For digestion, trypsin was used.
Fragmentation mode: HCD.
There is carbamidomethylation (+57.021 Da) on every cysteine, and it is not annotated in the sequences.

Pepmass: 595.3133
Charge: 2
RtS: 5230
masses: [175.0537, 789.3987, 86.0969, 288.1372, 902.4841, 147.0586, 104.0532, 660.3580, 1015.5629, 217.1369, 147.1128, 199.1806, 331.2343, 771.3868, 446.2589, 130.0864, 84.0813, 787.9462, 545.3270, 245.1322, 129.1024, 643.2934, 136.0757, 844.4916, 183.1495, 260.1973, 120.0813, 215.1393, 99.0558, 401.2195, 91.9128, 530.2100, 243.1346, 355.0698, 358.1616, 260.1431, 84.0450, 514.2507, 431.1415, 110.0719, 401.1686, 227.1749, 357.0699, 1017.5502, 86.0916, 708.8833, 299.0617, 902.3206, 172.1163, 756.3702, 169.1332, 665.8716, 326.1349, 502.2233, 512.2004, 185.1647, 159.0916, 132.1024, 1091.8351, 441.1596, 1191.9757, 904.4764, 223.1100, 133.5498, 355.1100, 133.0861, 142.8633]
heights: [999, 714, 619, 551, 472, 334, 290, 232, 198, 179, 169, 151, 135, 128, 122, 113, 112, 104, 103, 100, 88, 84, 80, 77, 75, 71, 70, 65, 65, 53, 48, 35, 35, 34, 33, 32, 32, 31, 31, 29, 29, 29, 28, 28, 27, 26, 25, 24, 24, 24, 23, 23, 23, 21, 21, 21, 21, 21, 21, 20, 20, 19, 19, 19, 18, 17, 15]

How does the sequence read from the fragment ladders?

From precursor m/z 595.3133 and charge 2+, the neutral mass comes to 1188.612 Da.

Beginning at water plus a proton (19.018), read the y ions from the C-terminus:
y1 147.1128: +128.0950 = K
y2 260.1973: +113.0845 = L/I
y3 331.2343: +71.0370 = A
y4 446.2589: +115.0246 = D
y5 545.3270: +99.0681 = V
y6 660.3580: +115.0310 = D
y7 789.3987: +129.0407 = E
y8 902.4841: +113.0854 = L/I
y9 1015.5629: +113.0788 = L/I
Remaining mass between the last y ion and MH+: 174.06 = possibly S + S

b series, read from the N-terminus, beginning at a proton (1.007):
b(n) 175.0537: +174.0464 = possibly S + S
b(n) 288.1372: +113.0835 = L/I
b(n) 401.2195: +113.0823 = L/I

The steps fix <gap 174.0464>LLEDVDALK, where a mass stands for residues that they leave open. Any L could be I.

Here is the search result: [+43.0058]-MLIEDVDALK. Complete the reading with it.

The gap of 174.0464 is [+43.0058]-M, calculated 174.046.
Whole peptide: calculated 1188.606 Da, measured 1188.612.

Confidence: 0.99
Assigned peaks:
| m/z | ion |
|---|---|
| 147.11 | y1 |
| 260.20 | y2 |
| 331.23 | y3 |
| 446.26 | y4 |
| 545.33 | y5 |
| 660.36 | y6 |
| 789.40 | y7 |
| 902.48 | y8 |
| 1015.56 | y9 |
| 175.05 | b1 |
| 288.14 | b2 |
| 401.22 | b3 |
| 129.10 | y1-18 |
| 130.09 | y1-17 |
| 771.39 | y7-18 |
| 147.06 | a1 |
| 260.14 | a2 |
| 199.18 | int. LI-28 |
| 215.14 | int. IE-28 |
| 227.17 | int. LI |
| 243.13 | int. IE |
| 358.16 | int. IED |
| 401.17 | int. DVDA |
| 84.05 | imm E-18 |
| 84.08 | imm K-17 |
| 86.10 | imm L/I |
| 104.05 | imm M |